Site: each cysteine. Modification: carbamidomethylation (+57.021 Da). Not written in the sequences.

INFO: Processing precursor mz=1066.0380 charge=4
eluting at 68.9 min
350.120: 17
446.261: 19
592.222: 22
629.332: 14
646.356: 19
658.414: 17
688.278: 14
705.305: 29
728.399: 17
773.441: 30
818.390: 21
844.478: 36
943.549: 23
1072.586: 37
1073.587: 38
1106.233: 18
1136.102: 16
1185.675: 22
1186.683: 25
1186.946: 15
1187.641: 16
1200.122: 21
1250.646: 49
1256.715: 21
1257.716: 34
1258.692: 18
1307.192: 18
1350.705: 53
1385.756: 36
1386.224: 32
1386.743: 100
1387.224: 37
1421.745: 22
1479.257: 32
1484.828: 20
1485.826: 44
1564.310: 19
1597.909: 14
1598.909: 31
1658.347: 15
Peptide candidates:
#1 MM[+15.9949]ANQLLQSTGLDAASLTEQLDAIKDDIGKYEVYGTTLK (tentative)
#2 M[+15.9949]MANQLLQSTGLDAASLTEQLDAIKDDIGKYEVYGTTLK (doubtful)
Positional isomers that this scan does not fully resolve.
Observed mass: 4260.123 Da
Fragment matches for the first candidate:
350.120: 17 "b3"
446.261: 19 "?"
592.222: 22 "b5"
629.332: 14 "?"
646.356: 19 "?"
658.414: 17 "?"
688.278: 14 "b6-NH3"
705.305: 29 "b6"
728.399: 17 "?"
773.441: 30 "?"
818.390: 21 "b7"
844.478: 36 "?"
943.549: 23 "?"
1072.586: 37 "?"
1073.587: 38 "?"
1106.233: 18 "?"
1136.102: 16 "?"
1185.675: 22 "?"
1186.683: 25 "?"
1186.946: 15 "?"
1187.641: 16 "?"
1200.122: 21 "y21^2"
1250.646: 49 "y22^2"
1256.715: 21 "?"
1257.716: 34 "?"
1258.692: 18 "?"
1307.192: 18 "y23^2"
1350.705: 53 "y24^2"
1385.756: 36 "?"
1386.224: 32 "y25^2"
1386.743: 100 "?"
1387.224: 37 "?"
1421.745: 22 "y26^2"
1479.257: 32 "y27^2"
1484.828: 20 "?"
1485.826: 44 "?"
1564.310: 19 "y29^2"
1597.909: 14 "?"
1598.909: 31 "?"
1658.347: 15 "y31^2"

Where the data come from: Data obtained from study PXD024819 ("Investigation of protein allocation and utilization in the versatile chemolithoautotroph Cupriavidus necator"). The material is from Cupriavidus necator H16. Recorded for this sample: strain: H16 (DSM 428); genome: GCA_000009285.2; material: whole cells; setting: chemostat steady state; medium: minimal medium, ammonium limitation (fructose carbon source); dilution rate: 0.25 per hour. enzyme=trypsin. How were the spectra acquired? On Q Exactive HF, using HCD.